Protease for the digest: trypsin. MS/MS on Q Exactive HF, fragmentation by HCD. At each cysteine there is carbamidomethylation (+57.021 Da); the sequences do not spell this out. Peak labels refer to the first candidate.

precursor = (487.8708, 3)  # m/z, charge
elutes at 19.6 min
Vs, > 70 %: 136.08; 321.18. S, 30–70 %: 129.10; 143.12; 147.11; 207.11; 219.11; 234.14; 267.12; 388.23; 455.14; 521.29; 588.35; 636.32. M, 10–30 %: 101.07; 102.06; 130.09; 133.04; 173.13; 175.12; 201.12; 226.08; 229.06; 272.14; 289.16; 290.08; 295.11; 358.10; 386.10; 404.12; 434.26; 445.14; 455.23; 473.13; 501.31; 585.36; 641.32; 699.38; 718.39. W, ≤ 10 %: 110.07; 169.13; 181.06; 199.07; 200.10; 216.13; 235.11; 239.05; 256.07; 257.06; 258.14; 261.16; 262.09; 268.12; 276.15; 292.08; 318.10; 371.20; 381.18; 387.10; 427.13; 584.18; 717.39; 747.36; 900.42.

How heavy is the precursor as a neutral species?
1460.591 Da, where the mass equals 3 times (m/z − 1.00728).

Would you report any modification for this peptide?
No reportable modification.

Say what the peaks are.
101.07,immonium Q
102.06,immonium E
129.10,y1-H2O+
130.09,y1-NH3+
133.04,immonium C(cam)
136.08,immonium Y
147.11,y1+
216.13,y2-H2O+
234.14,y2+
267.12,a2+
295.11,b2+
321.18,y3+
404.12,int. CEN
434.26,y4+
521.29,y5+
584.18,b4+
636.32,y6+

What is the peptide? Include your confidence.
YMCENQDSISSK - 99%